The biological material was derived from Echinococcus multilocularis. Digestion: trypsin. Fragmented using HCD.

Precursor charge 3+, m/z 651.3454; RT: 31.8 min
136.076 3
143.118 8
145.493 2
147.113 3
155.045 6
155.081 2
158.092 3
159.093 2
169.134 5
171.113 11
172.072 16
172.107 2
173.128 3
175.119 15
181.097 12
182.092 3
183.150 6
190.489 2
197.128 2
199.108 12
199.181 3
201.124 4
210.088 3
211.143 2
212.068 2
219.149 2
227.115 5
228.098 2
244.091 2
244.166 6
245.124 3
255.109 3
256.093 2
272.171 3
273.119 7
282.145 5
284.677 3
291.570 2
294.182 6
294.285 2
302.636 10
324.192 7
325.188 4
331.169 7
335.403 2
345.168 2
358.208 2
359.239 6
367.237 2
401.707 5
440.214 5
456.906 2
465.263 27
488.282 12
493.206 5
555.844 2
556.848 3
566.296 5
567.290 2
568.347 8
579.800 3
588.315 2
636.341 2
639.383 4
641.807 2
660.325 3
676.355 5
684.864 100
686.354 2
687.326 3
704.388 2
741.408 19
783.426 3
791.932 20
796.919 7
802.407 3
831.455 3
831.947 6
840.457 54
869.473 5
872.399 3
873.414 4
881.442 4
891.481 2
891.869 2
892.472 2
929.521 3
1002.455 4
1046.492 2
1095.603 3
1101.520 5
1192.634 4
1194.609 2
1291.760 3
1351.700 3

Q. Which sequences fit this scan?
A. GNTPTIPINDLRGDEAIR [confident, 99%]

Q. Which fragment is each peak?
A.
155.045  b2-NH3
158.092  y1-NH3
172.072  b2
175.119  y1
181.097  int. TP-H2O
183.150  int. IP-CO
199.108  int. TP
211.143  int. IP
245.124  a3
255.109  b3-H2O
256.093  b3-NH3
273.119  b3
325.188  int. PIN
359.239  y3
440.214  int. PIND
465.263  y8++
488.282  y4
566.296  b6-H2O
579.800  y10++
636.341  y11++
660.325  y6
676.355  y12-NH3++
684.864  y12++
741.408  y13++
783.426  y14-NH3++
791.932  y14++
831.455  y15-H2O++
831.947  y15-NH3++
840.457  y15++
929.521  y8
1351.700  y12-NH3
Probable second peptide in the scan: VAPEEHPVLLTEAPLNPK, 3+, precursor 652.03. Ions: y1 147.113, b2 171.113, y2 244.166, y3 358.208, y5 568.347, y6 639.383, y8 869.473, y12 1291.760